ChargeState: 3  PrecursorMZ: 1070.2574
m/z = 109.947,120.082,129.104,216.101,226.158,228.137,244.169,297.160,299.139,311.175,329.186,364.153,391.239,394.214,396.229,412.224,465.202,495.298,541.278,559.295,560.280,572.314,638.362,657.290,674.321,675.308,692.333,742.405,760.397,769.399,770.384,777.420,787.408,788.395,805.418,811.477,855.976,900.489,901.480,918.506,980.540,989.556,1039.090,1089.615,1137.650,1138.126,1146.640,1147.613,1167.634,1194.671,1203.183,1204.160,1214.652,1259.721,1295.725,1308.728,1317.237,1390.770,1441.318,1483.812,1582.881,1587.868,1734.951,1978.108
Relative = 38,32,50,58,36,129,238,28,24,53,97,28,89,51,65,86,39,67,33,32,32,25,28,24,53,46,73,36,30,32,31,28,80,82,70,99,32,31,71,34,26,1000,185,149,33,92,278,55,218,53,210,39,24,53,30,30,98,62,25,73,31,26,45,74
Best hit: LNTTFNLLNTVPGLQVSTKPQGAFYLFPK
Posterior probability: 0.90
Chemical formula: C151H234N36O41 | Mass error: +5.3 ppm | Explained intensity: 74% | Backbone bonds with an ion: 15 of 28 | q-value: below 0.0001 | Protein: Aminotransferase (KII88_07490, A0AB35G087) | Position in protein: 298-326 | Protein's organism: Leuconostoc gelidum
Matched peaks: 120.082 imm F; 129.104 y1-H2O+; 216.101 internal-NT; 226.158 y2-H2O+; 228.137 b2+; 244.169 y2+; 311.175 b3-H2O+; 329.186 b3+; 391.239 y3+; 396.229 internal-PGLQ; 412.224 b4-H2O+; 495.298 internal-PGLQV; 559.295 b5-H2O+; 560.280 b5-NH3+; 674.321 b6-NH3+; 742.405 y13++; 787.408 b7-NH3+; 855.976 y15++; 900.489 b8-NH3+; 989.556 y18++; 1039.090 y19++; 1089.615 y20++; 1138.126 y21-NH3++; 1146.640 y21++; 1167.634 y10+; 1194.671 y22-NH3++; 1203.183 y22++; 1214.652 b11-NH3+; 1259.721 y23++; 1295.725 y11+; 1483.812 y13+; 1582.881 y14+; 1978.108 y18+

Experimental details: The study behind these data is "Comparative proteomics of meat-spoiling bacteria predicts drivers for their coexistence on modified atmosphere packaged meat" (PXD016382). Recorded for this sample: material: bacterial cells; medium: meat simulation medium; time: exponential growth phase. The peptides result from digestion with trypsin. The fragmentation method was HCD, and the measurements were made on Q Exactive HF-X.